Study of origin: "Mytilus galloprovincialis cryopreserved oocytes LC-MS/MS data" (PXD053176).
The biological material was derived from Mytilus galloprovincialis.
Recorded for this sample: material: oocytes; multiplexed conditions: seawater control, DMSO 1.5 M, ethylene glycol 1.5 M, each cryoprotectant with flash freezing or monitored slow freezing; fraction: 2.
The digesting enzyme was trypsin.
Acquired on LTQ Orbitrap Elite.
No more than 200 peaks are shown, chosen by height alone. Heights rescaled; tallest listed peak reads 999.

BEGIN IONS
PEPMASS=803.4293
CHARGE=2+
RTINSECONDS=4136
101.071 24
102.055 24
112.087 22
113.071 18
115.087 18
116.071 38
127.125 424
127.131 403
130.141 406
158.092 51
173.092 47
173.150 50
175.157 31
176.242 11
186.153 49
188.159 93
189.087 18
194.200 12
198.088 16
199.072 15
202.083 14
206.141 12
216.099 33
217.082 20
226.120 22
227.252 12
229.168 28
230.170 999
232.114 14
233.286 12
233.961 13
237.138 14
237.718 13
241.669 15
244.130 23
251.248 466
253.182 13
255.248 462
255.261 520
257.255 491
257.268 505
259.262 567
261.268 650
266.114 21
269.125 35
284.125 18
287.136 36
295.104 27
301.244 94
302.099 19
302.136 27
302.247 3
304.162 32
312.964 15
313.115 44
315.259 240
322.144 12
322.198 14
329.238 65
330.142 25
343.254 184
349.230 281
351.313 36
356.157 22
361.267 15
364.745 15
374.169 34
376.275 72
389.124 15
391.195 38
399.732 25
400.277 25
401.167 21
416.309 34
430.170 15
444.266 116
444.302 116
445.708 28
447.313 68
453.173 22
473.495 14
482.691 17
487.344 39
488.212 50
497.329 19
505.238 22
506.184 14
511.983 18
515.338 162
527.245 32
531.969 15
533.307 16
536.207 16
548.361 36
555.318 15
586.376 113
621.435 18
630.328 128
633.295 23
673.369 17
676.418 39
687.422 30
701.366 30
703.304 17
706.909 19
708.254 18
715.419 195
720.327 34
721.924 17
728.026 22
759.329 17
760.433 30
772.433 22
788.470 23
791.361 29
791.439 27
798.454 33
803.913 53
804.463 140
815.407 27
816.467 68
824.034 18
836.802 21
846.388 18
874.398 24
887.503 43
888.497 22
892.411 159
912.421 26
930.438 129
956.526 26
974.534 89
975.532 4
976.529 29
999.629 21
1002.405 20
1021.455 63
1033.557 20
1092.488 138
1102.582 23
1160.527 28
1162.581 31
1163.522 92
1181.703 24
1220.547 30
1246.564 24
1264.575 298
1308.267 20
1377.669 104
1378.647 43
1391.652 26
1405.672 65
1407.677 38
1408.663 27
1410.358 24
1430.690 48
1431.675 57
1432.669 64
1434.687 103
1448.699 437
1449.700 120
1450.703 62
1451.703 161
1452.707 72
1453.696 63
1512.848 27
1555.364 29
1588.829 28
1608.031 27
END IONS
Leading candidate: [TMT6plex]-VDADANDQTAK[TMT6plex]
Reliability: very likely, 90%
Chemical formula: C61[13C]8H114N16[15N]2O25; Error: +1.8 ppm; Bonds covered: 9 of 10; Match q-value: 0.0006
Peak labels:
230.170: cleaved tag
127.125: tag reporter
130.141: tag reporter
127.131: tag reporter
930.438: b7
630.328: b4
444.266: b2
301.244: a1
376.275: y1
447.313: y2
329.238: b1
676.418: y4
548.361: y3
1162.581: y9
701.366: b5
976.529: y7
815.407: b6
791.439: y5
912.421: b7-H2O
101.071: imm(Q)
673.369: a5
302.247: a1 13C
Looks chimeric with: [TMT6plex]-LTAAETASQNSER, 2+, precursor 803.92. Ions: y2 304.162, y3 391.195, b2 444.302, y4 505.238, b3 515.338, b4 586.376, y5 633.295, b5 715.419, y6 720.327, y7 791.361, b6 816.467, b7 887.503, y8 892.411, b8 974.534, y9 1021.455, y10 1092.488, y11 1163.522, y12 1264.575